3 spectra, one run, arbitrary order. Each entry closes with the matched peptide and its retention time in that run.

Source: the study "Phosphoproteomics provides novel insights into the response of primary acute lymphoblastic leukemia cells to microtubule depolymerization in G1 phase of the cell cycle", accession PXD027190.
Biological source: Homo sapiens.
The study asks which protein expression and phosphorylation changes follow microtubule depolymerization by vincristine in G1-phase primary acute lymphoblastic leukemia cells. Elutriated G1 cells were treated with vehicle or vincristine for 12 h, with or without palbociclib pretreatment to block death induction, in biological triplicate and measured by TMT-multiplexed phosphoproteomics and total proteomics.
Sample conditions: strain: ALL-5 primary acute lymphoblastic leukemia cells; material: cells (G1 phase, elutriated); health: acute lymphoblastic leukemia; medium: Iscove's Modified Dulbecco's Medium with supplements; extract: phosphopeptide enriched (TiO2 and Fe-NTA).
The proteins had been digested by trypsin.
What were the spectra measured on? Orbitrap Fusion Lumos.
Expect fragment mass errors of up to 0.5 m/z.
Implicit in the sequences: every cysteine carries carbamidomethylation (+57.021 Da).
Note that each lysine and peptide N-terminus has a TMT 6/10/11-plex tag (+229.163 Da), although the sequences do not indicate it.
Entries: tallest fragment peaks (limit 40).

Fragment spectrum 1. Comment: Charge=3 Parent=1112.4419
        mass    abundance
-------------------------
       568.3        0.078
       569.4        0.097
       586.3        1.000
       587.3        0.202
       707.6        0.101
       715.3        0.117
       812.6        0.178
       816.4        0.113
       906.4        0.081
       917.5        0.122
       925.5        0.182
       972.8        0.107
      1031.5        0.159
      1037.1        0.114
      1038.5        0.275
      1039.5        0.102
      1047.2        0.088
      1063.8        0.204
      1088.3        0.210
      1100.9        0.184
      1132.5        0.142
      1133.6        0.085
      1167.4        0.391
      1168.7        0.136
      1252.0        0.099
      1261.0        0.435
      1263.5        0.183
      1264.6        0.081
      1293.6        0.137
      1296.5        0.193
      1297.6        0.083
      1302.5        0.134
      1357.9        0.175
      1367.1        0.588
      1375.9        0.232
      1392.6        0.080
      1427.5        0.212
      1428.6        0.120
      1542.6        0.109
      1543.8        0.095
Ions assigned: 569.4 [b4-H3PO4], 586.3 [y5], 587.3 [y5 13C], 715.3 [y6], 816.4 [y7], 917.5 [y8], 925.5 [b6], 972.8 [b15^2+], 1031.5 [y9], 1037.1 [b16^2+], 1038.5 [b7], 1039.5 [b7 13C], 1132.5 [y10], 1133.6 [y10 13C], 1167.4 [b8], 1261.0 [b20^2+], 1263.5 [y11], 1264.6 [y11 13C], 1296.5 [b9], 1297.6 [b9 13C], 1392.6 [y12], 1427.5 [b10], 1428.6 [b10 13C], 1542.6 [b11], 1543.8 [b11 13C]
Candidates:
* GNS(ph)VEELEEMDSQDAEMTNTTEPMDHS - 99%
RT: 31.6 min

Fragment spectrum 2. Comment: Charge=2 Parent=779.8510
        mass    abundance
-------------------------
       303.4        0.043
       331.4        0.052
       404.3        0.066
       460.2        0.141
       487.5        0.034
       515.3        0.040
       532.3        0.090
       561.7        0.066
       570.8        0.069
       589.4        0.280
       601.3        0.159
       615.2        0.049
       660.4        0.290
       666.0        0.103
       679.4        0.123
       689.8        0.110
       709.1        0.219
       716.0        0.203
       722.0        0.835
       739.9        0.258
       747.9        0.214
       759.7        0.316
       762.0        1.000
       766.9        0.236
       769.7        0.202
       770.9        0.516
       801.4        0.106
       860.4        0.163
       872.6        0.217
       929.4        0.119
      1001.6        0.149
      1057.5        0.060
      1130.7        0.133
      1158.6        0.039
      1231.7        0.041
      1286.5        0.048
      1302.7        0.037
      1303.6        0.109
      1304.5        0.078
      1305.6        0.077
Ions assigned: 331.4 [b1], 404.3 [y4], 460.2 [b2], 515.3 [y5-NH3], 532.3 [y5], 589.4 [b3], 601.3 [y6-H3PO4], 660.4 [b4], 770.9 [precursor-H2O^2+], 801.4 [y8-H3PO4], 860.4 [b6], 929.4 [b7-H3PO4], 1001.6 [y10-H3PO4], 1057.5 [b8-H3PO4], 1130.7 [y11-H3PO4], 1158.6 [b9-H3PO4], 1286.5 [b11-H3PO4]
Candidates:
* TEEAAES(ph)QTAGR - 99%
RT: 13.0 min

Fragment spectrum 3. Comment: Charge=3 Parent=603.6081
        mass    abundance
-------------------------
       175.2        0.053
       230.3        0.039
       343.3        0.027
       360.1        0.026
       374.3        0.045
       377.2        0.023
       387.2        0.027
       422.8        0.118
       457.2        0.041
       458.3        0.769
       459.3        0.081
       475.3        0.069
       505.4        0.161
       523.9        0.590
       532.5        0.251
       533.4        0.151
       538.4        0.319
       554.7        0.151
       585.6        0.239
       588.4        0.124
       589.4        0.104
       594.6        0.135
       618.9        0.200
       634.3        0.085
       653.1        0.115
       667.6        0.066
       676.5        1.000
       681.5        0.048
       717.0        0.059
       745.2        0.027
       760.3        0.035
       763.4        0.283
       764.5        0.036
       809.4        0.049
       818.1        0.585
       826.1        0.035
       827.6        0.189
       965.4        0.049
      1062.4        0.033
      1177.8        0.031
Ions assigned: 175.2 [y1], 343.3 [b1], 360.1 [y3-NH3], 377.2 [y3], 422.8 [b5^2+], 458.3 [b2], 459.3 [b2 13C], 505.4 [y5], 523.9 [b7^2+], 588.4 [b8^2+], 618.9 [y11^2+], 634.3 [y6], 653.1 [b9^2+], 676.5 [y12^2+], 681.5 [b10^2+], 717.0 [b11^2+], 760.3 [b12^2+], 763.4 [y7], 764.5 [y7 13C], 818.1 [b13^2+], 827.6 [b5-NH3], 965.4 [y9], 1062.4 [y10-H2O]
Candidates:
* IDDRDSDEEGASDR - 99%
RT: 12.9 min